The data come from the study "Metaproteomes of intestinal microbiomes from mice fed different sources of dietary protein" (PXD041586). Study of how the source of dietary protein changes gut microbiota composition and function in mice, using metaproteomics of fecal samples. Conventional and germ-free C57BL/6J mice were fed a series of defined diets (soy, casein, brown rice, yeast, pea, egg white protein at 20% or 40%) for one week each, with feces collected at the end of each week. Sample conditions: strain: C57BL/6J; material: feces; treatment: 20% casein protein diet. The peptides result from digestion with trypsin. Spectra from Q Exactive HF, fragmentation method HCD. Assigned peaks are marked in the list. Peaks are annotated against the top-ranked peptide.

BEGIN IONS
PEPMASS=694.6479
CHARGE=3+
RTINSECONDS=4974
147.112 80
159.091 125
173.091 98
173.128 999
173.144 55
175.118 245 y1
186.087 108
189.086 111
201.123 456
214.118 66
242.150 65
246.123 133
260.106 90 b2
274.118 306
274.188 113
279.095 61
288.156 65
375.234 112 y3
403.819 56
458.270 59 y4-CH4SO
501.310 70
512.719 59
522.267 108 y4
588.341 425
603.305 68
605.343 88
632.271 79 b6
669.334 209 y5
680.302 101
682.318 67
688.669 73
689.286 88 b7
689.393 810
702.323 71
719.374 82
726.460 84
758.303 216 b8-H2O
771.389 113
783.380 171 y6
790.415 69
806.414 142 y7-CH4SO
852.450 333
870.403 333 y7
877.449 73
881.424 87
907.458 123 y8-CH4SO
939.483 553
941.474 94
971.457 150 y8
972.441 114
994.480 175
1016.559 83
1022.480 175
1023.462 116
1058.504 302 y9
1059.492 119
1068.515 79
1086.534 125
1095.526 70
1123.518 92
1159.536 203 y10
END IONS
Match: VC[Carbamidomethyl]DGSLGSFTSTSNFM[Oxidation]SIR, confident
Mods: carbamidomethylation on C2 and oxidation on M16
Theoretical neutral mass: 2080.9194 Da
Intensity explained: 26%
Cleavages seen: 12 of 18
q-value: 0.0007
Protein match: Scavenger receptor cysteine-rich domain-containing protein DMBT1 (Dmbt1, Q60997)
Protein positions: 1705-1723
Observed mass: 2080.922 Da
Order not fixed by the main ion series: V1-C2, D3-L6, S8-F9, S17-I18